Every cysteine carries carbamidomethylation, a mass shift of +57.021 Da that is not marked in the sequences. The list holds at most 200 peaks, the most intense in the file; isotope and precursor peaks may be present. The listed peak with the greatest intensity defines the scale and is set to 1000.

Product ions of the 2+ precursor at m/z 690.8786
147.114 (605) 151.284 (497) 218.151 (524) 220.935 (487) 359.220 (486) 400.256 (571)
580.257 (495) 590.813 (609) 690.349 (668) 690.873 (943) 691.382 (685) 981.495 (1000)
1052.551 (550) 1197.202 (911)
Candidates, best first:
#1 SLKAHGELPETAK, highly likely
Calculated monoisotopic mass: 1379.7409 Da; Bonds covered: 5 of 12; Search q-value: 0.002
Interpreted peaks: y_1 at 147.114 | y_2 at 218.151 | y_9 at 981.495 | y_10 at 1052.551 | y_11^2 at 590.813 | b_4 at 400.256

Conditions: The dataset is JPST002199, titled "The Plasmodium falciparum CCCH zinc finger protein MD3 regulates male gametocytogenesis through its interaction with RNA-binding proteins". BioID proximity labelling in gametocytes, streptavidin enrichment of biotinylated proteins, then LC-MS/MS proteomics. Recorded for this sample: organism: Plasmodium falciparum. Digestion enzyme: trypsin. Fragmentation mode: HCD.